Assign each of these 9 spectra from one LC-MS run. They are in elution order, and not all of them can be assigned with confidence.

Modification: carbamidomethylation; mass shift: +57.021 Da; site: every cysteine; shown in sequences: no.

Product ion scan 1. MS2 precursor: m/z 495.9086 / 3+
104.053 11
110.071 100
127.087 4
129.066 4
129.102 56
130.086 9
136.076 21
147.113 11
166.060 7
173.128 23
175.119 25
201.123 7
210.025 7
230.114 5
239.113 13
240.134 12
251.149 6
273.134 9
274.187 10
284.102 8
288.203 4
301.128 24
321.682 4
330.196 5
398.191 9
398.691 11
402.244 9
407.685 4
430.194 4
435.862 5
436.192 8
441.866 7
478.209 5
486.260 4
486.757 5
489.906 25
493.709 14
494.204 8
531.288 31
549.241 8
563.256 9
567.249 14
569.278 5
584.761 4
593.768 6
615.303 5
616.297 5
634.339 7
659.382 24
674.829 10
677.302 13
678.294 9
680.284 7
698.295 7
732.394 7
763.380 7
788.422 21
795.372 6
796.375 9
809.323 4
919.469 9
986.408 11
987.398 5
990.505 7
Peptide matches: {"HTQEAMEKENLR": "confident, 99%"}
Peak assignments:
y1	175.119
y2	288.203
y3	402.244
y4	531.288
y5	659.382
y5++	330.196
y6	788.422
y7	919.469
y8	990.505
y11++	674.829
b2	239.113
b5	567.249
b6	698.295
y5-NH3++	321.682
y8-H2O++	486.757
y10-H2O++	615.303
b4-H2O	478.209
b5-H2O	549.241
b6-H2O	680.284
b7-H2O	809.323
prec-H2O+++	489.906
int(TQ)	230.114
int(TQEA)	430.194
immonium M	104.053
immonium H	110.071

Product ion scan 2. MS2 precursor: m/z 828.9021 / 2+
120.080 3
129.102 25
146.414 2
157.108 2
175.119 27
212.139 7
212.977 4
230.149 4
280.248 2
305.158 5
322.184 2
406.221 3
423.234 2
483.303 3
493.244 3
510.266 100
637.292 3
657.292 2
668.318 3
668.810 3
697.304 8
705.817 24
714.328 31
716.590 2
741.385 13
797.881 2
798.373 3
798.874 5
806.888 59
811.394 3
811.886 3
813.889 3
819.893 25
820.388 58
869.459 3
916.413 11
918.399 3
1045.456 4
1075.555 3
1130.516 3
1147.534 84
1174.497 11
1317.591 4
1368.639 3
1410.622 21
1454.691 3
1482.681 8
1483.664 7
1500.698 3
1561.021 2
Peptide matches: {"TKPREEQYN(deam)STFR": "confident, 99%"}
Peak assignments:
y1	175.119
y2	322.184
y3	423.234
y4	510.266
y7	916.413
y8	1045.456
y9	1174.497
y11++	714.328
b2	230.149
b4	483.303
b6	741.385
b9	1147.534
b12	1482.681
y1-H2O	157.108
y2-NH3	305.158
y4-NH3	493.244
y10-NH3++	657.292
y11-NH3	1410.622
y11-NH3++	705.817
b2-H2O	212.139
b9-NH3	1130.516
a12	1454.691
prec-H2O++	819.893
prec-NH3++	820.388
immonium F	120.080

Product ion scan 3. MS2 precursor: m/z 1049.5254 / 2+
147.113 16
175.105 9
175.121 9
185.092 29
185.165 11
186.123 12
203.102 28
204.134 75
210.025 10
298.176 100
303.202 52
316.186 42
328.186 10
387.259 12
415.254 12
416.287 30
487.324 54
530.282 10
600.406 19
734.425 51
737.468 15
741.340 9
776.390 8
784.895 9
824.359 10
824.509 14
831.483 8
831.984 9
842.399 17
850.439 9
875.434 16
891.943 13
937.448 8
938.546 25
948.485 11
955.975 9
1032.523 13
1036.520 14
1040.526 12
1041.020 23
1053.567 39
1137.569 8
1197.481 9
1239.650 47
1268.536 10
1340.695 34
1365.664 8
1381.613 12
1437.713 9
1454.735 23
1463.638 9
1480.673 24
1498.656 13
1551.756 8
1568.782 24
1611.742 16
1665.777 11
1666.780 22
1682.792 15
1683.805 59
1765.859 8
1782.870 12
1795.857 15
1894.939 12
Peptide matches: {"TTLVDNNTWN(deam)NSHIALVGK": "fairly confident, 85%"}
Peak assignments:
y1	147.113
y2	204.134
y3	303.202
y4	416.287
y5	487.324
y6	600.406
y7	737.468
y9	938.546
y10	1053.567
y11	1239.650
y12	1340.695
y13	1454.735
y14	1568.782
y14++	784.895
y15	1683.805
y15++	842.399
y16	1782.870
y16++	891.943
y17++	948.485
b2	203.102
b3	316.186
b4	415.254
b5	530.282
b13	1498.656
b14	1611.742
b15	1682.792
b16	1795.857
b17	1894.939
y2-H2O	186.123
y13-NH3	1437.713
y14-NH3	1551.756
y15-NH3	1666.780
y16-NH3	1765.859
b2-H2O	185.092
b3-H2O	298.176
b7-NH3	741.340
a2	175.105
a4	387.259
prec-H2O++	1040.526
prec-NH3++	1041.020
int(LVD)	328.186

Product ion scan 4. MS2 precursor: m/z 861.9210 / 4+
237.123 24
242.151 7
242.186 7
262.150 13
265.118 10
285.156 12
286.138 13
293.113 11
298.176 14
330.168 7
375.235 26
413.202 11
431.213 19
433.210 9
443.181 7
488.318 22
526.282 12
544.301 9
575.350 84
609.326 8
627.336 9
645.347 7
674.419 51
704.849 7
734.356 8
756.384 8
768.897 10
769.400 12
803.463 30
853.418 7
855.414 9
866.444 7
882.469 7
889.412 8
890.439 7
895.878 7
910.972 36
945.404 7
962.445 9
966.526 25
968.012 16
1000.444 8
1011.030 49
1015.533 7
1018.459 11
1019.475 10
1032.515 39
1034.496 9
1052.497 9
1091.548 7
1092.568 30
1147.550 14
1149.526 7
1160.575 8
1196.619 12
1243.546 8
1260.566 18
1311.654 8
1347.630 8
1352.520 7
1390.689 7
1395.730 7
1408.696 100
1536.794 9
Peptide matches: {"TTIDLTEDENQYSIGNLKPDTEYEVSLISR selected as M+1": "leaning, 80%"}
Peak assignments:
y2	262.150
y3	375.235
y4	488.318
y5	575.350
y6	674.419
y7	803.463
y8	966.526
y10	1196.619
y11	1311.654
y12	1408.696
y12++	704.849
y13	1536.794
y13++	768.897
y15++	882.469
y16++	910.972
y18++	1011.030
y19++	1092.568
b4	431.213
b5	544.301
b6	645.347
b8	889.412
b9	1018.459
b11	1260.566
y12-H2O	1390.689
b3-H2O	298.176
b4-H2O	413.202
b5-H2O	526.282
b6-H2O	627.336
b7-H2O	756.384
b9-H2O	1000.444
b11-NH3	1243.546
int(LK)	242.186
int(EY-CO)	265.118
int(IGN)	285.156
int(EY)	293.113
int(TID)	330.168
y13++ isotope	769.400

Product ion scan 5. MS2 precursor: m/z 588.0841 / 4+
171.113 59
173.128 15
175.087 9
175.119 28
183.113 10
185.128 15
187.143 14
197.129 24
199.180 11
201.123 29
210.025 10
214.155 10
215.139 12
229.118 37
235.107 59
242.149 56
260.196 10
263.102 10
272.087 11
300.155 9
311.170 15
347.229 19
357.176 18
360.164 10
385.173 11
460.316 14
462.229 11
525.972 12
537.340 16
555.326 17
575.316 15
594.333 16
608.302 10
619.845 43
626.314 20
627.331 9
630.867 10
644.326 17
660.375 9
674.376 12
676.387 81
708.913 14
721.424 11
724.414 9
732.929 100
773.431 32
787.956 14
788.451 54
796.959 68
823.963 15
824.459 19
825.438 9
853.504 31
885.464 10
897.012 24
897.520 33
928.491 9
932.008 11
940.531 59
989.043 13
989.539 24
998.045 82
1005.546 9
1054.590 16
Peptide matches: {"LGALN(deam)SSLQLLEDRLHQLSLK": "confident, 99%"}
Peak assignments:
y2	260.196
y3	347.229
y4	460.316
y9++	555.326
y10++	619.845
y11++	676.387
y12++	732.929
y13++	796.959
y14++	853.504
y15++	897.012
y16++	940.531
y17++	998.045
y18++	1054.590
b2	171.113
b3	242.149
b7	644.326
b9	885.464
y12-NH3++	724.414
y13-H2O++	787.956
y13-NH3++	788.451
y17-H2O++	989.043
y17-NH3++	989.539
b7-H2O	626.314
a3	214.155
int(SL-CO)	173.128
int(SL-H2O)	183.113
int(AL)	185.128
int(SL)	201.123
int(LN(deam))	229.118
int(ALN(deam))	300.155
int(GALN(deam))	357.176
y15++ isotope	897.520

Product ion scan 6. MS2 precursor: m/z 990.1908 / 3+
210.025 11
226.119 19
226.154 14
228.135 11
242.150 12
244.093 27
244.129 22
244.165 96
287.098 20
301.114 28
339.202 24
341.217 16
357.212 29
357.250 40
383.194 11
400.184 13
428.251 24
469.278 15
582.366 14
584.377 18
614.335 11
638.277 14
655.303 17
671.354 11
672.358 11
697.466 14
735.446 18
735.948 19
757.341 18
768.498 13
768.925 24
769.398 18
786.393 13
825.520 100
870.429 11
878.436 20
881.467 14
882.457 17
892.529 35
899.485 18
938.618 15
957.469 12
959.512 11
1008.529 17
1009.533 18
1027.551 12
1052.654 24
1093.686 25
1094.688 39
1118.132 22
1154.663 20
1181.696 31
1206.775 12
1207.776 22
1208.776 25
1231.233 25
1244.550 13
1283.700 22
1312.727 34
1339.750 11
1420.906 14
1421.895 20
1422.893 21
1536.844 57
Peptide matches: {"NEGVSSVLLGASNADQLMENIGAIQVLPK selected as M+1": "fairly confident, 90%"}
Peak assignments:
y2	244.165
y3	357.250
y5	584.377
y6	697.466
y7	768.498
y8	825.520
y9	938.618
y10	1052.654
y11	1181.696
y12	1312.727
b2	244.093
b3	301.114
b4	400.184
b8	786.393
b9	899.485
b11	1027.551
y2-H2O	226.154
y14-NH3	1536.844
y14-NH3++	768.925
b7-H2O	655.303
b9-H2O	881.467
b9-NH3	882.457
b11-H2O	1009.533
int(GVS-H2O)	226.119
int(NI)	228.135
int(QL)	242.150
int(GVS)	244.129
int(IQV)	341.217

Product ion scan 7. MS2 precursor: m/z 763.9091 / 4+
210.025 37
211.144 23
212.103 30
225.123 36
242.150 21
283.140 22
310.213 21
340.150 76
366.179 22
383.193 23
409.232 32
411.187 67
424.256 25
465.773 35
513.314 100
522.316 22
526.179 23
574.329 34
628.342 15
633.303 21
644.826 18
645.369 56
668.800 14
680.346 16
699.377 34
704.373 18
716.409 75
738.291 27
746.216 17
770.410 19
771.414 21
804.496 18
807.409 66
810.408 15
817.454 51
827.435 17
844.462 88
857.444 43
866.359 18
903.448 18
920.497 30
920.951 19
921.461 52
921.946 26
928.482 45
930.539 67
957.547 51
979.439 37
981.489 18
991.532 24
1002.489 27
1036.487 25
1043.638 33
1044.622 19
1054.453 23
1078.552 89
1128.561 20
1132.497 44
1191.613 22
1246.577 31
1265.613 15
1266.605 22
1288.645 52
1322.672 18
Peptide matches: {"EHVPQLLLLLTAGQSEDSYLQAANALTR selected as M+1": "fairly confident, 90%"}
Peak assignments:
y5	574.329
y6	645.369
y7	716.409
y8	844.462
y9	957.547
y12	1322.672
b3	366.179
b6	704.373
b7	817.454
b7++	409.232
b8	930.539
b8++	465.773
b9	1043.638
b9++	522.316
y6-NH3	628.342
y7-NH3	699.377
y8-NH3	827.435
b9-H2O++	513.314

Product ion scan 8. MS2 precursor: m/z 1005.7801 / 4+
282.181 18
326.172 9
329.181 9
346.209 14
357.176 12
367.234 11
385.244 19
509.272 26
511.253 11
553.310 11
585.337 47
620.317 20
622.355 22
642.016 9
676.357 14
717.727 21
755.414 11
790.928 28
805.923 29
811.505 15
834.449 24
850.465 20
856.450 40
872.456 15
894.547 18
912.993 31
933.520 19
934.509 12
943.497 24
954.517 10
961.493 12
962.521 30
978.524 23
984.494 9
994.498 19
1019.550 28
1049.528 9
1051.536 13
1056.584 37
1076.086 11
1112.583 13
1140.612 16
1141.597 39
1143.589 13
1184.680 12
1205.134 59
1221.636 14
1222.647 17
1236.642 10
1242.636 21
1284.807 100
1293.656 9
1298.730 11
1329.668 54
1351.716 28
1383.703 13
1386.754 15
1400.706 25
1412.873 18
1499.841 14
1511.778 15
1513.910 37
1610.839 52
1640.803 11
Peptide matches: {"RIPADTFAALKNPNAMLVNLEEPLASTYQDILYQAK selected as M+1": "fairly confident, 90%"}
Peak assignments:
y3	346.209
y4	509.272
y5	622.355
y7	850.465
y8	978.524
y9	1141.597
y10	1242.636
y11	1329.668
y12	1400.706
y14	1610.839
y14++	805.923
b5	553.310
b8	872.456
b9	943.497
b10	1056.584
b11	1184.680
b12	1298.730
b14++	755.414
b15++	790.928
b16++	856.450
b17++	912.993
b18++	962.521
b18+++	642.016
b19++	1019.550
b20++	1076.086
b20+++	717.727
b21++	1140.612
b22++	1205.134
y3-NH3	329.181
y8-NH3	961.493
int(IPA)	282.181
int(NLE)	357.176

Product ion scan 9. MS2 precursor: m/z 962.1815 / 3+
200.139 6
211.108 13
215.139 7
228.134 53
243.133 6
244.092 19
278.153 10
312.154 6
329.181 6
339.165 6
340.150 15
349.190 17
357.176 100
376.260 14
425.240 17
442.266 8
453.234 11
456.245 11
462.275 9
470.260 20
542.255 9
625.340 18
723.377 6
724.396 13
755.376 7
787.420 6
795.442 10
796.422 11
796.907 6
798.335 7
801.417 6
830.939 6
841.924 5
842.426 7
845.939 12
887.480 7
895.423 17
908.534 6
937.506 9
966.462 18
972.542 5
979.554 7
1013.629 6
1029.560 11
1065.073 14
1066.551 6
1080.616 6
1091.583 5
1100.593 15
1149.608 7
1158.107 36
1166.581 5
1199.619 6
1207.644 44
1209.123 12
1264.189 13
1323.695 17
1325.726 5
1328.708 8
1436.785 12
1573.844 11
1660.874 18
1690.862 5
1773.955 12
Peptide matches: {"LNEIVDAANAVISHIDQTALAVYIAMK selected as M+1": "fairly confident, 90%"}
Peak assignments:
y2	278.153
y3	349.190
y4	462.275
y5	625.340
y7	795.442
y8	908.534
y9	979.554
y10	1080.616
y12	1323.695
y13	1436.785
y14	1573.844
y14++	787.420
y15	1660.874
y15++	830.939
y16	1773.955
y16++	887.480
y18++	972.542
y19++	1029.560
y20++	1065.073
y21++	1100.593
y22++	1158.107
y23++	1207.644
y24++	1264.189
y25++	1328.708
b2	228.134
b3	357.176
b4	470.260
y21-H2O++	1091.583
b2-NH3	211.108
b3-H2O	339.165
b3-NH3	340.150
b4-NH3	453.234
a2	200.139
a3	329.181
a4	442.266
int(EI-CO)	215.139
int(EI)	243.133
int(NE)	244.092
int(NEIV)	456.245

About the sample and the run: The sample was sourced from Homo sapiens. The peptides come from proteins digested with trypsin. For these spectra the fragmentation method was HCD.